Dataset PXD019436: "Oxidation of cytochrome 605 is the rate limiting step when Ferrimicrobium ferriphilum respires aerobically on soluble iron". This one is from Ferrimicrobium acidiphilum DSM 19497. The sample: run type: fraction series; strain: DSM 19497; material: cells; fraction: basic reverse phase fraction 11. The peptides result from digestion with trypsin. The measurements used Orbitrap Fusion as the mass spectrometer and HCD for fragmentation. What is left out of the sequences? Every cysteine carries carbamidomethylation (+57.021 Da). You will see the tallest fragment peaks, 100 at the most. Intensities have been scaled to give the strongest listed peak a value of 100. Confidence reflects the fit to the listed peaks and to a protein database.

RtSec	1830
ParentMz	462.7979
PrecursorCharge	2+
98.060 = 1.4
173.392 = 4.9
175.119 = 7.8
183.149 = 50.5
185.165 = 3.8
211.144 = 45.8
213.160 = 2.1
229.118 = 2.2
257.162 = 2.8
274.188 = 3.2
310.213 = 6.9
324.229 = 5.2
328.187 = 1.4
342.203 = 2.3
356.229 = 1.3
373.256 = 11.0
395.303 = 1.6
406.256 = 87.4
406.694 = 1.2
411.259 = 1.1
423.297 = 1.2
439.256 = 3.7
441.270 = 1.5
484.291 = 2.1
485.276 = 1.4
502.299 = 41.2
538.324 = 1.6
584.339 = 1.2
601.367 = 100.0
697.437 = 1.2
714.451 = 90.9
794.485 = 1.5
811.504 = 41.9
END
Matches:
- LPLVEVVR (prob. 0.99)
PTMs: none
Elemental formula: C43H77N11O11
Calculated mass: 923.5804 Da
Precursor error: +0.9 ppm
Explained intensity: 98%
Cleavages seen: 7 of 7
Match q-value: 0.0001
Protein: 3-hydroxybutyryl-CoA dehydrogenase (fadB22, A0A0D8FUY7)
Organism: Ferrimicrobium acidiphilum
Observed mass: 923.581 Da
Marked peaks: y1+ at 175.119; a2+ at 183.149; internal-LV-CO at 185.165; b2+ at 211.144; internal-LV at 213.160; internal-VE at 229.118; y2-NH3+ at 257.162; y2+ at 274.188; internal-PLV at 310.213; b3+ at 324.229; internal-VEV at 328.187; internal-LVE at 342.203; y3-NH3+ at 356.229; y3+ at 373.256; a4+ at 395.303; y7++ at 406.256; b4+ at 423.297; internal-PLVE at 439.256; internal-LVEV at 441.270; y4-H2O+ at 484.291; y4-NH3+ at 485.276; y4+ at 502.299; internal-PLVEV at 538.324; y5-NH3+ at 584.339; y5+ at 601.367; y6+ at 714.451; y7-NH3+ at 794.485; y7+ at 811.504